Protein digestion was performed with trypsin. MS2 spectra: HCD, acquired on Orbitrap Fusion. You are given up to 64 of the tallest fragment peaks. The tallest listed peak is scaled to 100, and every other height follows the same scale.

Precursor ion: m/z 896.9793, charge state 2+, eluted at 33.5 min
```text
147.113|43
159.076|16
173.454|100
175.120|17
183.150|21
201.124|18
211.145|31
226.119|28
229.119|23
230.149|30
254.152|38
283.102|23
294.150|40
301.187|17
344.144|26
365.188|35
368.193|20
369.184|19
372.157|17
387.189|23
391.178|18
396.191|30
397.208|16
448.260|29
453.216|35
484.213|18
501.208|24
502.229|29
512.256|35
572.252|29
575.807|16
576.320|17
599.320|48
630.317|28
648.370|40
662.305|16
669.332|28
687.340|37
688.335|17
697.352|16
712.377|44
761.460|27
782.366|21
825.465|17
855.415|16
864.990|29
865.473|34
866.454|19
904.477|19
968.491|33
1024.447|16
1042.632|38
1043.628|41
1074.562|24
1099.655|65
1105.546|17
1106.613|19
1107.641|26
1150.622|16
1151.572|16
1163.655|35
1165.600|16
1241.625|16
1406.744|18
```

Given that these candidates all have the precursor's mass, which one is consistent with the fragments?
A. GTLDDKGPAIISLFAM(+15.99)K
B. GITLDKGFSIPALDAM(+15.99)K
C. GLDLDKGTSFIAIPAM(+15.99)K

Choice A (GTLDDKGPAIISLFAM(+15.99)K). Match counts for b and y ions: 15 for A, 4 for B and 4 for C.

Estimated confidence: 99%
Peak annotations: y11-64 1099.66, y6 712.38, y1 147.11, y10-64 M+1 1043.63, y6-64 648.37, y2 294.15, y10-64 1042.63, b3-18 254.15, b7 687.34, y3 365.19, y4 512.26, y11 1163.66, b10 968.49, y2-64 230.15, y4-64 448.26, b7-18 669.33, b6 630.32, internal-GPA 226.12, y7-64 761.46, internal-LDD 344.14, b4 387.19, y10 1106.61, y13 1406.74, b5-18 484.21, y7 825.47, y3-64 301.19, b9 855.42, b12-17 1151.57, b2 159.08, b12-18 1150.62, b12-18^2 575.81